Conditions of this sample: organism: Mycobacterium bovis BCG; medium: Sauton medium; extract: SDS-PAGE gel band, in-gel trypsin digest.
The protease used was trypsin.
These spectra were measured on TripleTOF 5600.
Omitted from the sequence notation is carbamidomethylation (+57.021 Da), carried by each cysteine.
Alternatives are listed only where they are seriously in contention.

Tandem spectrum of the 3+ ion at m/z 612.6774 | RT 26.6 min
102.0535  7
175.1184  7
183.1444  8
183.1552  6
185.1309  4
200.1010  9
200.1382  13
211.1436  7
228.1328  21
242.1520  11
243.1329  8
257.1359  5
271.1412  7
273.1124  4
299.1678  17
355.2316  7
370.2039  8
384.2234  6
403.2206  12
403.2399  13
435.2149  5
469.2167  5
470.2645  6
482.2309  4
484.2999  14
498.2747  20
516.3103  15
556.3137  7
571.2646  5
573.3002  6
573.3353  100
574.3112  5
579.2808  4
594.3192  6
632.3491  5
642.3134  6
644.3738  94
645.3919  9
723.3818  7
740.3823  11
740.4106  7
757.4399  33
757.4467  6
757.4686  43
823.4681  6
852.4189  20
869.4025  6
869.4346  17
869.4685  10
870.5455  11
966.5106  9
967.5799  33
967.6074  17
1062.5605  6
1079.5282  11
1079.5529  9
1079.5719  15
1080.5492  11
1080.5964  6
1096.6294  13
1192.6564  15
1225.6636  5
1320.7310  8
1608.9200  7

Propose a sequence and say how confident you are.
  NLAAQIEEPILAGLIDR [almost certain, 99%]

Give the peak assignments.
y1 at 175.12 | y4 at 516.31 | y5 at 573.34 | y6 at 644.37 | y7 at 757.45 | y8 at 870.55 | y9 at 967.58 | y9(2+) at 484.30 | y10 at 1096.63 | y11 at 1225.66 | y15 at 1608.92 | b2 at 228.13 | b3 at 299.17 | b4 at 370.20 | b5 at 498.27 | b7 at 740.38 | b8 at 869.43 | b10 at 1079.57 | b11 at 1192.66 | b13 at 1320.73 | y5-17 at 556.31 | b6-17 at 594.32 | b8-17 at 852.42 | b10-17 at 1062.56 | a2 at 200.14 | internal AQ at 200.10 | internal PI at 211.14 | internal IE at 243.13 | internal AAQ at 271.14 | internal ILAG at 355.23 | internal LAAQ at 384.22 | imm. E at 102.05